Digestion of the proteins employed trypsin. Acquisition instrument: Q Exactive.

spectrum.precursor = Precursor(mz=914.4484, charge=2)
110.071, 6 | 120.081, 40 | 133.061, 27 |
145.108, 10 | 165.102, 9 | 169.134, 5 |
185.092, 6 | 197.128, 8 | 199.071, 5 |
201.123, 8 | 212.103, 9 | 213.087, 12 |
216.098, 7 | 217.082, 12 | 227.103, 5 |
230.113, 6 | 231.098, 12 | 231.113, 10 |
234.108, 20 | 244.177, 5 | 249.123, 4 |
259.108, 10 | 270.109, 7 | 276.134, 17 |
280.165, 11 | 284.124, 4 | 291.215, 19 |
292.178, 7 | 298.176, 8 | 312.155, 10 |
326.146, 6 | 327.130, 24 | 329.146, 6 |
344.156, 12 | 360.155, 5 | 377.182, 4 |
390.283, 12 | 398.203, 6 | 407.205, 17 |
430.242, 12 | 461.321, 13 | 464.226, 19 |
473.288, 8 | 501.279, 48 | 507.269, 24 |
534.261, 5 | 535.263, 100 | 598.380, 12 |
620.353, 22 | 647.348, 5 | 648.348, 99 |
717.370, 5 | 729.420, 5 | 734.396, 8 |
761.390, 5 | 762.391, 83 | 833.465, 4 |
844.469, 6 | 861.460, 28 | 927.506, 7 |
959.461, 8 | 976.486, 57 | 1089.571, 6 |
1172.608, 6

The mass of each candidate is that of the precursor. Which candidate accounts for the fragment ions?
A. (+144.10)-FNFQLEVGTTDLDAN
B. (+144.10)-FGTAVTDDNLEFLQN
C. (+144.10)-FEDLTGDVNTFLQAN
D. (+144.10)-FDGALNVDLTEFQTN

(+144.10)-FDGALNVDLTEFQTN, listed as D. Looking at matched b and y ions, we get 2 for A, 3 for B, 2 for C and 11 for D.

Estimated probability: 0.99
Peak identities: 535.263 (b4), 648.348 (b5), 762.391 (b6), 976.486 (b8), 120.081 (imm(F)), 861.460 (b7), 133.061 (y1), 507.269 (a4), 620.353 (a5), 234.108 (y2), 464.226 (b3), 407.205 (b2), 276.134 (internal FQ), 344.156 (y3-H2O), 213.087 (internal TE-H2O), 217.082 (y2-NH3), 231.098 (internal TE), 145.108 (whole tag), 212.103 (internal QT-H2O), 959.461 (b8-NH3), 734.396 (a6), 216.098 (y2-H2O), 292.178 (b1), 1089.571 (b9), 230.113 (internal QT), 329.146 (internal NVD), 1172.608 (b10-H2O), 377.182 (internal FQT), 833.465 (a7)